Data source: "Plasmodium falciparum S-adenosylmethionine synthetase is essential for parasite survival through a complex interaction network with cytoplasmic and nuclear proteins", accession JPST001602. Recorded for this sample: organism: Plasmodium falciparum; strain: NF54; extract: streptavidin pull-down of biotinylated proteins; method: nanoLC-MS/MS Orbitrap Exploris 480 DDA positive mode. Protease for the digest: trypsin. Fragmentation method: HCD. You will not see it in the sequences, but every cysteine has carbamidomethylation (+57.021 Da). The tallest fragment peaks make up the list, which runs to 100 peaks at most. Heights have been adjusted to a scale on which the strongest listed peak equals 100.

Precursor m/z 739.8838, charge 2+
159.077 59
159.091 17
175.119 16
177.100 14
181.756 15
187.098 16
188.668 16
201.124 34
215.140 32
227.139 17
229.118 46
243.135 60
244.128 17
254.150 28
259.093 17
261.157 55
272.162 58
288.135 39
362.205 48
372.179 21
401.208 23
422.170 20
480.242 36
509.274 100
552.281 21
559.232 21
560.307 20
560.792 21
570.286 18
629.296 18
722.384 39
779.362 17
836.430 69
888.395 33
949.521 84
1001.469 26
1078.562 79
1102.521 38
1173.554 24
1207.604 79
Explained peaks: 261.157: y2 +NK; 362.205: y3 +T; 509.274: y4 +F; 722.384: y6 +NV; 836.430: y7 +N; 949.521: y8 +L; 1078.562: y9 +E; 1207.604: y10 +E; 159.077: b2 +SA; 272.162: b3 +L; 401.208: b4 +E; 244.128: y2-NH3; 254.150: b3-H2O; 215.140: int. LE-CO; 243.135: int. LE; 259.093: int. EE; 372.179: int. LEE
Rank 1: SALEELNNVFTNK (99%)
PTMs: none | Molecular formula: C64H103N17O23 | Matched intensity: 61% | Backbone bonds with an ion: 9 of 12 | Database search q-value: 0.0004 | Precursor neutral mass: 1477.753 Da